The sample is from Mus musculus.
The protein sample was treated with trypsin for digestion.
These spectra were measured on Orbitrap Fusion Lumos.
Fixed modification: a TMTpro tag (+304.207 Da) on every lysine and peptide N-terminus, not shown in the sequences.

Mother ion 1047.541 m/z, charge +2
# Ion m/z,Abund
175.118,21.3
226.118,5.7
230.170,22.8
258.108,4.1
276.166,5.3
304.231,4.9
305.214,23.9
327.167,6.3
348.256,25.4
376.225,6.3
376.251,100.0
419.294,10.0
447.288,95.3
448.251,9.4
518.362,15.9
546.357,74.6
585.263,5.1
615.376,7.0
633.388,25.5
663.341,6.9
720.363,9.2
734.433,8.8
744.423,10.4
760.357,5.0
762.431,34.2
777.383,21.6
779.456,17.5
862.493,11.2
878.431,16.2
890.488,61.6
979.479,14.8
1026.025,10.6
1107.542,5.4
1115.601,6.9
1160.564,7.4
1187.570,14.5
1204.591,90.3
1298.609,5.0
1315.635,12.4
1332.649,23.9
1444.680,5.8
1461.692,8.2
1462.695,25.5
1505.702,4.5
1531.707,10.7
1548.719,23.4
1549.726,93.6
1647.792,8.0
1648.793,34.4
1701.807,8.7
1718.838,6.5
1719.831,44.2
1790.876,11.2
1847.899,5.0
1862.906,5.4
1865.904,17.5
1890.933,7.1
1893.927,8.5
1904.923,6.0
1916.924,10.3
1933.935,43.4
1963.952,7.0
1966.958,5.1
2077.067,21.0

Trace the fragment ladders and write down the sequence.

The precursor's neutral mass is 2093.067 Da, given m/z 1047.541 and charge 2+.

Start at 19.018 (water plus a proton) and follow the y series from the C-terminus:
y1 175.118: +156.100 = R
y2 276.166: +101.048 = T
y4 448.251: +172.085 = maybe A + T; order not shown
y6 663.341: +215.090 = maybe N + T, or Q + S; order not shown
y7 720.363: +57.022 = G
y8 777.383: +57.020 = G
y9 878.431: +101.048 = T
y10 979.479: +101.048 = T
y11 1107.542: +128.063 = Q
y12 1204.591: +97.049 = P
y13 1332.649: +128.058 = Q
y14 1461.692: +129.043 = E
y15 1548.719: +87.027 = S
y16 1647.792: +99.073 = V
y17 1718.838: +71.046 = A
Last y ion to whole peptide (MH+): 375.24 = A with the terminal +304.21

b ladder, starting at 1.007 for a proton, read from the N-terminus:
b1 376.251: +375.244 = A with the terminal +304.21
b2 447.288: +71.037 = A
b3 546.357: +99.069 = V
b4 633.388: +87.031 = S
b5 762.431: +129.043 = E
b6 890.488: +128.057 = Q
b8 1115.601: +225.113 = maybe P + Q; order not shown

Putting the steps together: AAVSEQPQTTGG[gap 215.090][gap 172.085]TR. This is not a full sequence.

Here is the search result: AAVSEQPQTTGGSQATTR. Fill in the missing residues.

SQ weighs 215.091, for the gap of 215.090.
AT weighs 172.085, for the gap of 172.085.
The peptide's calculated mass is 2093.067 Da.

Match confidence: 0.99
Labelled peaks: [(376.251, "b1+"), (447.288, "b2+"), (1204.591, "y12+"), (546.357, "b3+"), (890.488, "b6+"), (762.431, "b5+"), (633.388, "b4+"), (348.256, "a1+"), (305.214, "cleaved tag"), (1332.649, "y13+"), (1548.719, "y15+"), (777.383, "y8+"), (175.118, "y1+"), (878.431, "y9+"), (518.362, "a3+"), (979.479, "y10+"), (1187.570, "y12-NH3+"), (862.493, "a6+"), (1531.707, "y15-NH3+"), (744.423, "b5-H2O+"), (419.294, "a2+"), (448.251, "y4+"), (720.363, "y7+"), (734.433, "a5+"), (1701.807, "y17-NH3+"), (1461.692, "y14+"), (1647.792, "y16+"), (615.376, "b4-H2O+"), (1115.601, "b8+"), (663.341, "y6+"), (1718.838, "y17+"), (327.167, "PQT internal"), (226.118, "QP internal"), (1107.542, "y11+"), (276.166, "y2+"), (760.357, "y8-NH3+"), (258.108, "EQ internal")]